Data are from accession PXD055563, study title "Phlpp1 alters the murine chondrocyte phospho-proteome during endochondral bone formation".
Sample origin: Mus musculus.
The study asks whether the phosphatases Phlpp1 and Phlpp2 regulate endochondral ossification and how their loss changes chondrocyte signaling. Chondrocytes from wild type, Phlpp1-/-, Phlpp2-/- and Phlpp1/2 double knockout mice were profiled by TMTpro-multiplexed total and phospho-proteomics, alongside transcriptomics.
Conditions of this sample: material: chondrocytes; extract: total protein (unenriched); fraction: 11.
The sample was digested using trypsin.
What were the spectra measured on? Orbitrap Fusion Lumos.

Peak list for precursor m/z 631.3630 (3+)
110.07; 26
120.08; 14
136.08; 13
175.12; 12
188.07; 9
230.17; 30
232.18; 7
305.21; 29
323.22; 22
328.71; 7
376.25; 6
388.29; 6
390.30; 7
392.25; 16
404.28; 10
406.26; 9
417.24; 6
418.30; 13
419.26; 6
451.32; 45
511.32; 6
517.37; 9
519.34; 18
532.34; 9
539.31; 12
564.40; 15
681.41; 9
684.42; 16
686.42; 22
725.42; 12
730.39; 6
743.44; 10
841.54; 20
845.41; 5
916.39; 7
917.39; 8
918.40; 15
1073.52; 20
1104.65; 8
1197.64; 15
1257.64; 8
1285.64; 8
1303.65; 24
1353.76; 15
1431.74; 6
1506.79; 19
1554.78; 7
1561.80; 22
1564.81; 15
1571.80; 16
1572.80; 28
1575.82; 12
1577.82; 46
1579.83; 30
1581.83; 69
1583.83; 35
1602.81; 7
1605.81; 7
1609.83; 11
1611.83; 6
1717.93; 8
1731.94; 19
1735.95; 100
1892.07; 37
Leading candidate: [TMTpro]-SFPVNSDVGVLK[TMTpro] + a sodium ion in place of a proton (+21.982 Da) (site open)
Posterior probability: 40%
Other possibilities: other 60%
Explained peaks:
110.07; 26 = ?
120.08; 14 = F immonium
136.08; 13 = ?
175.12; 12 = ?
188.07; 9 = ?
230.17; 30 = ?
232.18; 7 = ?
305.21; 29 = cleaved tag
323.22; 22 = ?
328.71; 7 = ?
376.25; 6 = ?
388.29; 6 = ?
390.30; 7 = ?
392.25; 16 = b1
404.28; 10 = ?
406.26; 9 = ?
417.24; 6 = ?
418.30; 13 = ?
419.26; 6 = ?
451.32; 45 = y1
511.32; 6 = a2
517.37; 9 = ?
519.34; 18 = ?
532.34; 9 = ?
539.31; 12 = b2
564.40; 15 = y2
681.41; 9 = ?
684.42; 16 = ?
686.42; 22 = ?
725.42; 12 = ?
730.39; 6 = ?
743.44; 10 = ?
841.54; 20 = ?
845.41; 5 = ?
916.39; 7 = ?
917.39; 8 = ?
918.40; 15 = ?
1073.52; 20 = b7
1104.65; 8 = ?
1197.64; 15 = ?
1257.64; 8 = ?
1285.64; 8 = ?
1303.65; 24 = ?
1353.76; 15 = y10
1431.74; 6 = ?
1506.79; 19 = ?
1554.78; 7 = ?
1561.80; 22 = ?
1564.81; 15 = ?
1571.80; 16 = ?
1572.80; 28 = ?
1575.82; 12 = ?
1577.82; 46 = ?
1579.83; 30 = ?
1581.83; 69 = ?
1583.83; 35 = ?
1602.81; 7 = ?
1605.81; 7 = ?
1609.83; 11 = ?
1611.83; 6 = ?
1717.93; 8 = ?
1731.94; 19 = ?
1735.95; 100 = ?
1892.07; 37 = precursor